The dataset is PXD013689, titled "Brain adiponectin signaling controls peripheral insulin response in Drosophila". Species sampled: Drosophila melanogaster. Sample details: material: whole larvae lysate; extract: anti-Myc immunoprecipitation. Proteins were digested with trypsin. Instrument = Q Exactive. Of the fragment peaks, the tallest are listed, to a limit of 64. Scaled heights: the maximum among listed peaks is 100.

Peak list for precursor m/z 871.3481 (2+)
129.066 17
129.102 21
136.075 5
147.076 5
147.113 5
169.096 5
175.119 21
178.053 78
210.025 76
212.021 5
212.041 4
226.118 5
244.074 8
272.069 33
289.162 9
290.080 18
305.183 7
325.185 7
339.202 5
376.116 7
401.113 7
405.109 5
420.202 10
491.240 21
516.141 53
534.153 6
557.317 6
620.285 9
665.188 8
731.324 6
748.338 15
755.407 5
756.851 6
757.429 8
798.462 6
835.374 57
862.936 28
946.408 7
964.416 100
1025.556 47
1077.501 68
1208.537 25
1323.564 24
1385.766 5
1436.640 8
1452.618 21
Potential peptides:
  EC[+57.0215]EDMIESQEAMNR, probability 0.99
Elemental formula: C66H108N20O29S3
Mass error: +3.6 ppm
Bond coverage: 12 of 13
Observed mass: 1740.682 Da
Order taken from the database: E1-C2
Assigned peaks: y1 = 175.119; b2-H2O = 272.069; y2 = 289.162; b2 = 290.080; EDM internal = 376.116; b3-H2O = 401.113; C[+57.0215]ED internal = 405.109; y3 = 420.202; y4 = 491.240; b4-H2O = 516.141; b4 = 534.153; y5 = 620.285; b5 = 665.188; y6-NH3 = 731.324; y6 = 748.338; y7 = 835.374; y8-H2O = 946.408; y8 = 964.416; y9 = 1077.501; y10 = 1208.537; y11 = 1323.564; y12 = 1452.618